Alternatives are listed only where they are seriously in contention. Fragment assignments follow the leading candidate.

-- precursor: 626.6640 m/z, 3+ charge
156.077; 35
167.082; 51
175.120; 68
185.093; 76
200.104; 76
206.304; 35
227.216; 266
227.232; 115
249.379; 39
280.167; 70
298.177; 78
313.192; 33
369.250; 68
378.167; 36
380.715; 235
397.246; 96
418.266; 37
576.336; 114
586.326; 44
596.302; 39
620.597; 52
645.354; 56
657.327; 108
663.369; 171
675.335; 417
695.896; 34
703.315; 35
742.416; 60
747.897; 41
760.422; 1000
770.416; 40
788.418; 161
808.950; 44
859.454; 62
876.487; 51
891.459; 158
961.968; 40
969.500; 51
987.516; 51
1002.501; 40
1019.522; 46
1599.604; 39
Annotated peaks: 418.266 is y(4), 576.336 is y(6), 663.369 is y(7), 760.422 is y(8), 380.715 is y(8)^2, 891.459 is y(9), 1019.522 is y(10), 185.093 is b(2), 298.177 is b(3), 397.246 is b(4), 675.335 is b(6), 788.418 is b(7), 859.454 is b(8), 987.516 is b(9), 645.354 is y(7)-H2O, 742.416 is y(8)-H2O, 1002.501 is y(10)-NH3, 167.082 is b(2)-H2O, 280.167 is b(3)-H2O, 657.327 is b(6)-H2O, 770.416 is b(7)-H2O, 969.500 is b(9)-H2O, 369.250 is a(4), 200.104 is internal-AQ, 378.167 is internal-VYD
Call: PSLVYDLAQMPSGTTGLK
Confidence: very strong
Mods: none; Molecular formula: C83H136N20O27S; Theoretical neutral mass: 1876.9605 Da; Precursor error: +5.2 ppm; Bonds covered: 11 of 17; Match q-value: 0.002; From protein: Heat shock 70 kDa protein 4 (hspa4b, Q7ZUM5); Protein positions: 85-102; Taxon: Danio rerio; Precursor neutral mass: 1876.970 Da; Order taken from the database: P1-S2, Y5-D6, G13-T14, T15-K18

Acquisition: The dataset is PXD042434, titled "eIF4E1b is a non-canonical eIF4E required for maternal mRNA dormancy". organism=Danio rerio. The study asks how the germline-specific cap-binding protein eIF4E1b stores and represses maternal mRNAs in zebrafish. Interaction partners were identified by anti-GFP immunoprecipitation with mass spectrometry from oocytes and embryos expressing GFP-tagged eIF4E1b or eIF4E1c, with wild-type lysates as bead controls. TMT proteomics of embryo stages and proteomics of mutant gonads were also performed. Protease: trypsin. The experiment used HCD for fragmentation.